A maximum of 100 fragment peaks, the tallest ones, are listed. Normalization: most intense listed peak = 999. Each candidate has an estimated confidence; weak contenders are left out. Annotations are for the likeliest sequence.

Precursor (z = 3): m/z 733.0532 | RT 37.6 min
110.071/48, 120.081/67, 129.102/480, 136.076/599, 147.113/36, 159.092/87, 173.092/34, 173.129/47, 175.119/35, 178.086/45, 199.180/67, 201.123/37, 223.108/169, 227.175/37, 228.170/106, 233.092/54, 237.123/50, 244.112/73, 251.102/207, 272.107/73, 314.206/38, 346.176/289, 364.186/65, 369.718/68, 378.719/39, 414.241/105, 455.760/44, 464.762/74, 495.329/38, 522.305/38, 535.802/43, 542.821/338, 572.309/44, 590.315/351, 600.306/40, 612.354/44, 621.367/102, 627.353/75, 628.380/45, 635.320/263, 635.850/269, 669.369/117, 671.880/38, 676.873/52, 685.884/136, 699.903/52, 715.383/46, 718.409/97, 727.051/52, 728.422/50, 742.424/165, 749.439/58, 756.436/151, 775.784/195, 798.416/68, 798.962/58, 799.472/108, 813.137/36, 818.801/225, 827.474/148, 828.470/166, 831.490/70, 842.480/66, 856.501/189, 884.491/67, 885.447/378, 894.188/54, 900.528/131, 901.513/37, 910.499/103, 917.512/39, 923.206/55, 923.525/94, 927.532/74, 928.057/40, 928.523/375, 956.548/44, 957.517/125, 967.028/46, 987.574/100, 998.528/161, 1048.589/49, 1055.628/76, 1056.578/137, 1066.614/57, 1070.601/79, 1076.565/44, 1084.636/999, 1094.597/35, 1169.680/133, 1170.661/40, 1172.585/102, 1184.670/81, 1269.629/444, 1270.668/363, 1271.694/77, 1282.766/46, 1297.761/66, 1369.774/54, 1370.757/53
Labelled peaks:
  175.12 y1+
  522.31 y4+
  669.37 y5+
  798.42 y6+
  885.45 y7+
  998.53 y8+
  1172.59 y9+
  1269.63 y10+
  635.32 y10++
  628.38 b6+
  756.44 b7+
  378.72 b7++
  827.47 b8+
  414.24 b8++
  928.52 b9+
  464.76 b9++
  600.31 b11++
  369.72 b7-H2O++
  910.50 b9-H2O+
  455.76 b9-H2O++
  900.53 a9+
  727.05 parent-H2O+++
  120.08 Imm-F
Suggested sequence: LRITGSQATPC(+71.04)ISEFSLFR
Estimated confidence: fairly confident, 90%
Molecular formula: C97H157N27O29S
Error: +0.7 ppm
Intensity explained: 25%
Bonds covered: 11 of 18
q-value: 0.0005
Protein's organism: Akkermansia muciniphila
Stretches of unproven order: L1-S6, S16-F18

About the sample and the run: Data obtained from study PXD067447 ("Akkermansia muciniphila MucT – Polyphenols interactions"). Sample source (organism): Akkermansia muciniphila ATCC BAA-835. Proteolysis was carried out with trypsin. Fragmentation: HCD; instrument: Orbitrap Exploris 480.